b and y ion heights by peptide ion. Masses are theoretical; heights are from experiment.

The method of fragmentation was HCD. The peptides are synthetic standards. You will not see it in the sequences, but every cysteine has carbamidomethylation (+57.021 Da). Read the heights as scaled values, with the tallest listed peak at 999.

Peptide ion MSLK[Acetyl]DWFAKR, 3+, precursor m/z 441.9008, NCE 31
175.119 300 y1
219.080 130 b2
261.163 50 y4^2
303.214 130 y2
354.203 140 y5^2
374.251 420 y3
411.716 90 y6^2
496.769 999 y7^2
502.269 20 b4
521.319 509 y4
553.311 420 y8^2
596.827 749 y9^2
617.296 30 b5
707.399 619 y5
822.426 979 y6
992.531 549 y7

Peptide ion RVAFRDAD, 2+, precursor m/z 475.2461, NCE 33
134.045 160 y1
205.082 90 y2
256.177 70 b2
315.695 130 b5^2
327.214 100 b3
373.209 999 b6^2
408.727 180 b7^2
474.282 220 b4
623.278 80 y5
694.315 400 y6
793.384 350 y7

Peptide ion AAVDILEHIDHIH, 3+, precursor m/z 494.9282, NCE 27
143.081 330 b2
156.077 440 y1
242.150 40 b3
269.161 70 y2
357.177 50 b4
386.198 90 y6^2
406.220 70 y3
450.720 70 y7^2
507.262 200 y8^2
521.247 50 y4
563.804 330 y9^2
621.317 809 y10^2
634.331 70 y5
670.852 999 y11^2
706.370 290 y12^2
771.390 130 y6
900.432 70 y7
1013.516 60 y8